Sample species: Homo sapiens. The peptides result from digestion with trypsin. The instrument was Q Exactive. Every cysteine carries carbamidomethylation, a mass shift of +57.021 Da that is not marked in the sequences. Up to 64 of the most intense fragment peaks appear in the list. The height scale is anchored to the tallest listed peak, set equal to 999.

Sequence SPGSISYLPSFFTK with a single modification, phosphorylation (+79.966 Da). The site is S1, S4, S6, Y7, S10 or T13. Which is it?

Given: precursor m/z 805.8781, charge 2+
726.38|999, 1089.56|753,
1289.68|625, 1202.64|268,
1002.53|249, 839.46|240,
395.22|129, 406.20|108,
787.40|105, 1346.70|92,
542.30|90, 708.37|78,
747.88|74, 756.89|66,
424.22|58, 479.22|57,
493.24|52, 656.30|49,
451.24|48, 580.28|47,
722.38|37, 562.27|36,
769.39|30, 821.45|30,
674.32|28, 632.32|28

There is a fit between y13++ at 722.38, y11+ at 1289.68 and y12+ at 1346.70 and S1, and none between y13++ at 722.38, y11+ at 1289.68 and y12+ at 1346.70 and S4. y9+ at 1089.56, y10+ at 1202.64 and y11+ at 1289.68 can be explained by S1 but not by S6. A modification at S1 accounts for y9+ at 1089.56, y10+ at 1202.64 and y11+ at 1289.68, whereas one at Y7 does not. S1 carries the modification: S(ph)PGSISYLPSFFTK.

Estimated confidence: 99%
Peak assignments: y3+ at 395.22 | y4+ at 542.30 | y6+ at 726.38 | y7+ at 839.46 | y8+ at 1002.53 | y9+ at 1089.56 | y10+ at 1202.64 | y11+ at 1289.68 | y12+ at 1346.70 | y13++ at 722.38 | y6-H2O+ at 708.37 | y7-H2O+ at 821.45 | b5-H3PO4+ at 424.22 | b7-H3PO4+ at 674.32 | b8-H3PO4+ at 787.40 | prec-H3PO4++ at 756.89 | int(PSFFT) at 580.28